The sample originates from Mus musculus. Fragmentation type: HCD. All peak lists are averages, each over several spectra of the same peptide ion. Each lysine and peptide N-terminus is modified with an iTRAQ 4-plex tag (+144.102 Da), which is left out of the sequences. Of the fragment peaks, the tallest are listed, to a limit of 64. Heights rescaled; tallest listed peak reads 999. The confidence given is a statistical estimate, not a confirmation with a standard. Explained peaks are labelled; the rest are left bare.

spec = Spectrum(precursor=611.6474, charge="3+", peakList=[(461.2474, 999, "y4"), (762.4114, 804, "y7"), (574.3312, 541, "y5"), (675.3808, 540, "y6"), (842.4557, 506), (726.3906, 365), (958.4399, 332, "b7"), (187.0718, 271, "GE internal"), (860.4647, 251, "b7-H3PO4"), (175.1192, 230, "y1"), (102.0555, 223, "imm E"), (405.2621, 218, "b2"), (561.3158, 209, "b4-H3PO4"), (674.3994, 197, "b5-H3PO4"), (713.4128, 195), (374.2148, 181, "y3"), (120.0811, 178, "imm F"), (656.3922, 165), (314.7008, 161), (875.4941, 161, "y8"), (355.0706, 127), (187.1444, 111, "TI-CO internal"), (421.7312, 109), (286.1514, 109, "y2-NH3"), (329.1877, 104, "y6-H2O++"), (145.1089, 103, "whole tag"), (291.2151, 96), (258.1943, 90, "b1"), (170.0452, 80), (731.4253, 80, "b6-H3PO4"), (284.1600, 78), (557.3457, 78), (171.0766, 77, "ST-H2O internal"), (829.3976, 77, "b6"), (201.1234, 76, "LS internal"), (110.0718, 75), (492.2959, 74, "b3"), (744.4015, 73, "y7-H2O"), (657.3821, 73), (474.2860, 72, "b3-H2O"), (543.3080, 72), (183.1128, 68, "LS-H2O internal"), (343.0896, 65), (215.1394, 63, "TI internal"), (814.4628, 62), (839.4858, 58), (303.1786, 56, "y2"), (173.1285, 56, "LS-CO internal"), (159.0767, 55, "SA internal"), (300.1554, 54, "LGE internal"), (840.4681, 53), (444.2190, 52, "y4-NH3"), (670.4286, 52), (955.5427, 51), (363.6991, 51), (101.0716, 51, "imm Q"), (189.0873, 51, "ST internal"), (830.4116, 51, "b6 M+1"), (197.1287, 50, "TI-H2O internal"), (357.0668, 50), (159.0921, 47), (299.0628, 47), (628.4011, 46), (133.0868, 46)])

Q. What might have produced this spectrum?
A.
1. LFSS[+79.9663]LGELSTISAQR (90%)
2. LFS[+79.9663]SLGELSTISAQR (10%)
The doubt is over which residue is modified.

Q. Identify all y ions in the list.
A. y1, y2, y3, y4, y5, y6, y7 and y8.

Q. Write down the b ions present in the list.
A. b1, b2, b3, b6 and b7.

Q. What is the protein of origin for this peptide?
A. SH3 and multiple ankyrin repeat domains protein 3 (Shank3, Q4ACU6), residues 1536 to 1550.

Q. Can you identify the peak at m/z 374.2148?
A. Identity of m/z 374.2148: y3 - the last 3 residues (AQR), charge 1+.